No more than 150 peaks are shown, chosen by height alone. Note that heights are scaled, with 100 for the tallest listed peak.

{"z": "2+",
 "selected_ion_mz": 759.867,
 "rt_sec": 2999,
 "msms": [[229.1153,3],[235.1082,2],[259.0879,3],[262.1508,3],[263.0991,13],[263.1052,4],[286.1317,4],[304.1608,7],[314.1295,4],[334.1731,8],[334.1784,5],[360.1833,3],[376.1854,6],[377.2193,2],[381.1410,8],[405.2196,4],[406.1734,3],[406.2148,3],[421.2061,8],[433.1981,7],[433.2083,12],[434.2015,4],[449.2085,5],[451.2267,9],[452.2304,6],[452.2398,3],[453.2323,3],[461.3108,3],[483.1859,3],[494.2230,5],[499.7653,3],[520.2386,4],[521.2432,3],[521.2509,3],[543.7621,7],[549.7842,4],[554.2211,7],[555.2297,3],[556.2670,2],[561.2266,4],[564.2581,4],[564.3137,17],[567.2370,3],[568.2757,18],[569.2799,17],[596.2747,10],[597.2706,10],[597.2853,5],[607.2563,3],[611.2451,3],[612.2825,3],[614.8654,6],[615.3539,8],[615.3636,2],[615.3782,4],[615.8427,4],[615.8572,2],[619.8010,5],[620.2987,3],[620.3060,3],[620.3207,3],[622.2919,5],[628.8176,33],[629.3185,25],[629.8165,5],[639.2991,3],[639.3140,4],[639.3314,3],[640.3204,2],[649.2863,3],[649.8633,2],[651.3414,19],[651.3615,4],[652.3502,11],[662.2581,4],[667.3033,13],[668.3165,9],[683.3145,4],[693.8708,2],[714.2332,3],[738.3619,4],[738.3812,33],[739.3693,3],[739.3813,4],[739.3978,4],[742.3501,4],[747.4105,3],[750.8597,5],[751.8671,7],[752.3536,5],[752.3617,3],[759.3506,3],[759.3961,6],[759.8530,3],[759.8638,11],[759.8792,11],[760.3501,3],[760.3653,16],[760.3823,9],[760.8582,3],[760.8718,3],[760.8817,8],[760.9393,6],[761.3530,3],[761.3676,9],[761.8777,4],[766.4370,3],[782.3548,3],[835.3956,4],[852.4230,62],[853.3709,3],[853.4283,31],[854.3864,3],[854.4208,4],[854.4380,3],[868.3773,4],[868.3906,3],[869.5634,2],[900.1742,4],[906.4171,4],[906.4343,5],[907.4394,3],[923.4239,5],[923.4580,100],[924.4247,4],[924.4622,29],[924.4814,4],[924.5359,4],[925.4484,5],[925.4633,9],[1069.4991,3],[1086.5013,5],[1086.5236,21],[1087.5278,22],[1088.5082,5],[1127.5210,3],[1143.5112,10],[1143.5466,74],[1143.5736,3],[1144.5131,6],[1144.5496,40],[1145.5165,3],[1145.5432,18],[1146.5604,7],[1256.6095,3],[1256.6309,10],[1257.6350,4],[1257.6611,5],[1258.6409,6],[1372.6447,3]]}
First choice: FDIGYANSSIFER
Match probability: 99%
Matched intensity: 61%; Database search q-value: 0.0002; Source protein: Uncharacterized protein (NEF87_003044, A0ABY6HW21); Location: 248-260; Observed mass: 1517.719 Da; Residues the ladder does not order: F1-D2, E12-R13
Peak identities: 235.1082: a2 | 263.1052: b2 | 304.1608: y2 | 334.1784: int IGY | 376.1854: b3 | 406.1734: int GYAN | 433.2083: b4 | 451.2267: y3 | 543.7621: y9++ | 564.3137: y4 | 568.2757: a5 | 596.2747: b5 | 619.8010: y11-H2O++ | 620.2987: y11-H2O++ M+1 | 620.3060: y11-H2O++ M+1 | 628.8176: y11++ | 629.3185: y11++ M+1 | 629.8165: y11++ M+2 | 639.3140: a6 | 640.3204: a6 M+1 | 649.2863: b6-H2O | 651.3414: y5 | 652.3502: y5 M+1 | 667.3033: b6 | 738.3812: y6 | 739.3813: y6 M+1 | 750.8597: precursor-H2O++ | 759.8638: precursor++ | 760.3653: precursor++ M+1 | 760.8718: precursor++ M+2 | 835.3956: y7-NH3 | 852.4230: y7 | 853.4283: y7 M+1 | 854.4380: y7 M+2 | 868.3773: b8 | 906.4343: y8-NH3 | 907.4394: y8-NH3 M+1 | 923.4580: y8 | 924.4622: y8 M+1 | 1069.4991: y9-NH3 | 1086.5236: y9 | 1087.5278: y9 M+1 | 1143.5466: y10 | 1144.5496: y10 M+1 | 1145.5432: y10 M+2 | 1256.6309: y11 | 1257.6350: y11 M+1 | 1258.6409: y11 M+2

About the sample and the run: Source organism: Candidatus Lokiarchaeum ossiferum. Sample details: material: formaldehyde-crosslinked cell lysate; treatment: IgG beads (control); extract: immunoprecipitation, on-bead digest. Protein cleavage by trypsin. The instrument in this experiment was timsTOF HT.